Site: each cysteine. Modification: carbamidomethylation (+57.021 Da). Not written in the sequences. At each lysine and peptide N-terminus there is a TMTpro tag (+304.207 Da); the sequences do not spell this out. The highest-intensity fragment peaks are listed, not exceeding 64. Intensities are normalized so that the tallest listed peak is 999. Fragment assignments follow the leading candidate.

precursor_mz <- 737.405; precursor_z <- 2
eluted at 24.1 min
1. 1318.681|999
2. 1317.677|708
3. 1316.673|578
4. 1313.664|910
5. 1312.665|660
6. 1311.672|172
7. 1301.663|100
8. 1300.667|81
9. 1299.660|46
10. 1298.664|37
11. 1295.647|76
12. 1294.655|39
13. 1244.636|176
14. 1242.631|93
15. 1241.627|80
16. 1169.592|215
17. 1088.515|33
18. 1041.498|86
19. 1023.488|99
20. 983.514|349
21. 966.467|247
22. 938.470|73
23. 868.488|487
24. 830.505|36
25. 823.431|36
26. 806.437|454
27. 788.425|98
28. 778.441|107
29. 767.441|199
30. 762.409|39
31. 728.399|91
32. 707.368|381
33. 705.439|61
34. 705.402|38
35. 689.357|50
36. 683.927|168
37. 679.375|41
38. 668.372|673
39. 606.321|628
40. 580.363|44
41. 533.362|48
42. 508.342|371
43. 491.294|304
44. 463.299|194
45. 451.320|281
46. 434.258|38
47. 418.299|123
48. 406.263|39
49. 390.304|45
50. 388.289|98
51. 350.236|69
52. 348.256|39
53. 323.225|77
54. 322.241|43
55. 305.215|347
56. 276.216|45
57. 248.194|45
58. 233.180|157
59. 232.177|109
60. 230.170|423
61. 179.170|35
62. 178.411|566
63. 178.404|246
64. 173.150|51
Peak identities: y1 (451.320), y2 (508.342), y3 (668.372), y4 (767.441), y5 (868.488), y6 (983.514), b1 (491.294), b2 (606.321), b3 (707.368), b4 (806.437), b5 (966.467), b6 (1023.488), b3-H2O (689.357), b4-H2O (788.425), a1 (463.299), a3 (679.375), a4 (778.441), a5 (938.470), p-H2O++ (728.399), intact tag (305.215)
Interpretation: WDTVCGK
Probability: 99%
Theoretical neutral mass: 1472.7943 Da
Bond coverage: 6 of 6
Source protein: Microtubule-actin cross-linking factor 1, isoforms 6/7 (MACF1, O94854)
Species: Homo sapiens
Order not fixed by the main ion series: none

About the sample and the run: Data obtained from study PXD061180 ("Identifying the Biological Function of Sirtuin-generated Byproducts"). Source organism: Homo sapiens. Conditions of this sample: strain: HCT116; material: cell lysate; extract: soluble fraction after 48-58 °C heat gradient; multiplexed treatments: water control, O-acetyl-ADP-ribose, ADP-ribose, nicotinamide, NAD, AMP (1 mM each). Protein digestion was performed with trypsin. How were the spectra acquired? On Orbitrap Fusion Lumos, using HCD.